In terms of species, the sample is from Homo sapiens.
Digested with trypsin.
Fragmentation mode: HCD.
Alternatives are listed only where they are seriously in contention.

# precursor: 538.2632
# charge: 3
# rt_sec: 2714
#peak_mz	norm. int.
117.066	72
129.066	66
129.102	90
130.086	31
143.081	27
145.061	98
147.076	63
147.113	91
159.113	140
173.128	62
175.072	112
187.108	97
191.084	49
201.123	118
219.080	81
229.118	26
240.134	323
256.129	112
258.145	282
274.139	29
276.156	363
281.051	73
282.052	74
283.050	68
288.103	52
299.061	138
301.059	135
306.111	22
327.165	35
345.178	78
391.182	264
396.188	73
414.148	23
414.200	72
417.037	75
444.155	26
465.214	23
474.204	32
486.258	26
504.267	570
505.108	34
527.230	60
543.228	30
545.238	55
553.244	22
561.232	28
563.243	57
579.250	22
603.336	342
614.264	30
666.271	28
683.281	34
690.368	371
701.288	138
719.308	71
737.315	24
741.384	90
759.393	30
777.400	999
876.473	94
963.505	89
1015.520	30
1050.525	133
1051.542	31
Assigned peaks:
  777.400 y7
  504.267 y4
  690.368 y6
  276.156 y2
  603.336 y5
  240.134 b3-H2O
  258.145 b3
  391.182 y3
  159.113 int SV-CO
  1050.525 y10
  201.123 int SI
  256.129 int SSV-H2O
  175.072 int SS
  145.061 b2
  187.108 int SV
  876.473 y8
  147.113 y1
  129.102 y1-H2O
  963.505 y9
  219.080 int SM
  345.178 b4
  117.066 a2
  414.200 b5-H2O
  719.308 b8-H2O
  147.076 int SS-CO
  173.128 int SI-CO
  545.238 b6-H2O
  288.103 int SSM-H2O
  191.084 int SM-CO
  327.165 b4-H2O
  130.086 y1-NH3
  759.393 y7-H2O
  274.139 int SSV
  229.118 int LD
  486.258 y4-H2O
  737.315 b8
  306.111 int SSM
Rank 1: GSISSMSSVSSVLDEK
Match probability: 99%
Competing matches: nothing close
Formula: C65H113N17O28S | Calculated mass: 1611.7662 Da | Measured neutral mass: 1611.768 Da | Order not shown by the fragments: G1-S2, S5-M6